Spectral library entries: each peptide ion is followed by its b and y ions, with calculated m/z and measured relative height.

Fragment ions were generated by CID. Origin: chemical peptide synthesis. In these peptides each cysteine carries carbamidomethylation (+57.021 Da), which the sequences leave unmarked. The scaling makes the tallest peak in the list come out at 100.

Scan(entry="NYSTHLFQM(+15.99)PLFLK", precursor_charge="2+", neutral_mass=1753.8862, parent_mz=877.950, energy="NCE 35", mass_to_charge=[260.197, 278.114, 365.146, 407.265, 432.206, 446.752, 466.193, 496.235, 520.286, 520.349, 569.753, 603.252, 617.402, 618.279, 645.357, 674.821, 695.881, 716.336, 739.397, 748.356, 764.438, 804.898, 820.929, 863.405, 892.496, 991.463, 1039.564, 1138.499, 1152.649, 1235.551, 1289.708, 1348.635, 1390.755, 1477.787, 1495.704, 1608.788], rel=[5, 4, 2, 16, 1, 1, 1, 1, 2, 2, 3, 20, 60, 15, 25, 13, 23, 66, 52, 24, 29, 11, 19, 27, 14, 35, 100, 53, 60, 1, 29, 20, 10, 11, 24, 14], annotation=["y2", "b2", "b3", "y3", "b7^2", "y7^2", "b4", "b8^2", "y8^2", "y4", "b9^2", "b5", "y5", "b10^2", "y10^2", "b11^2", "y11^2", "b6", "y12^2", "b12^2", "y6", "b13^2", "y13^2", "b7", "y7", "b8", "y8", "b9", "y9", "b10", "y10", "b11", "y11", "y12", "b12", "b13"])

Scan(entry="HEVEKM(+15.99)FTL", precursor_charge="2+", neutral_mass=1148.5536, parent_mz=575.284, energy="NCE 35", mass_to_charge=[233.150, 267.109, 312.161, 328.178, 366.177, 380.218, 385.679, 392.699, 442.233, 459.213, 495.220, 509.737, 527.253, 623.315, 655.348, 770.350, 784.391, 883.459, 917.419, 1012.502, 1018.466], rel=[11, 78, 1, 1, 23, 4, 2, 1, 1, 37, 67, 75, 5, 20, 15, 7, 28, 100, 15, 34, 2], annotation=["y2", "b2", "b5^2", "y5^2", "b3", "y3", "b6^2", "y6^2", "y7^2", "b7^2", "b4", "b8^2", "y4", "b5", "y5", "b6", "y6", "y7", "b7", "y8", "b8"])

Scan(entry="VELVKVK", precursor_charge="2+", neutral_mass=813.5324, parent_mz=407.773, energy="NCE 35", mass_to_charge=[147.113, 229.118, 237.176, 246.181, 285.186, 293.718, 334.721, 342.202, 358.239, 374.276, 441.271, 473.345, 569.366, 586.429, 668.434, 715.471], rel=[2, 43, 1, 2, 1, 2, 1, 8, 5, 6, 3, 21, 3, 100, 5, 13], annotation=["y1", "b2", "y4^2", "y2", "b5^2", "y5^2", "b6^2", "b3", "y6^2", "y3", "b4", "y4", "b5", "y5", "b6", "y6"])

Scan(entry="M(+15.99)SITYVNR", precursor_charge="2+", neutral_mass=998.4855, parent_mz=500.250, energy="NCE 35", mass_to_charge=[175.119, 235.075, 276.150, 289.162, 348.159, 383.216, 388.230, 426.732, 449.206, 551.294, 612.270, 652.341, 711.338, 765.425, 825.381, 852.457], rel=[9, 39, 1, 26, 89, 4, 36, 1, 14, 36, 4, 100, 3, 19, 1, 2], annotation=["y1", "b2", "y4^2", "y2", "b3", "y6^2", "y3", "y7^2", "b4", "y4", "b5", "y5", "b6", "y6", "b7", "y7"])

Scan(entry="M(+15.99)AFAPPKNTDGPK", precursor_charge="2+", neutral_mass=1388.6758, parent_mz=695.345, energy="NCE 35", mass_to_charge=[219.080, 244.166, 301.187, 316.156, 366.148, 380.197, 380.203, 416.214, 437.185, 437.218, 477.256, 487.742, 517.262, 534.238, 545.255, 573.766, 586.309, 621.828, 622.292, 631.291, 631.305, 759.386, 759.400, 856.452, 873.429, 953.505, 974.476, 1024.542, 1089.503, 1146.525, 1171.611, 1242.648, 1243.578], rel=[10, 3, 27, 1, 27, 1, 1, 1, 15, 15, 18, 2, 2, 1, 1, 2, 11, 3, 2, 32, 32, 2, 2, 9, 1, 100, 1, 17, 22, 1, 5, 2, 1], annotation=["b2", "y2", "y3", "y6^2", "b3", "b7^2", "y7^2", "y4", "b4", "b8^2", "y9^2", "b9^2", "y5", "b5", "b10^2", "b11^2", "y11^2", "y12^2", "b12^2", "b6", "y6", "b7", "y7", "y8", "b8", "y9", "b9", "y10", "b10", "b11", "y11", "y12", "b12"])

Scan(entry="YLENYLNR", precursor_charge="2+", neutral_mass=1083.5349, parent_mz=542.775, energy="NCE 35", mass_to_charge=[175.119, 277.155, 283.158, 289.162, 340.180, 402.246, 404.701, 406.197, 461.243, 520.240, 565.309, 679.352, 683.304, 796.388, 808.395, 910.430, 921.479], rel=[2, 29, 1, 15, 1, 26, 1, 9, 3, 12, 12, 33, 8, 5, 100, 1, 4], annotation=["y1", "b2", "y4^2", "y2", "y5^2", "y3", "y6^2", "b3", "y7^2", "b4", "y4", "y5", "b5", "b6", "y6", "b7", "y7"])

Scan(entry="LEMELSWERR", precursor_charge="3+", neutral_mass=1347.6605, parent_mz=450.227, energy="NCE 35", mass_to_charge=[166.114, 175.119, 243.134, 323.675, 331.220, 367.191, 374.174, 423.733, 460.263, 488.254, 503.217, 553.774, 616.301, 618.296, 646.342, 703.333, 733.374, 846.458, 1018.455], rel=[1, 1, 20, 1, 1, 2, 1, 6, 1, 7, 1, 100, 1, 38, 1, 1, 1, 1, 1], annotation=["y2^2", "y1", "b2", "y4^2", "y2", "y5^2", "b3", "y6^2", "y3", "y7^2", "b4", "y8^2", "b5", "y9^2", "y4", "b6", "y5", "y6", "b8"])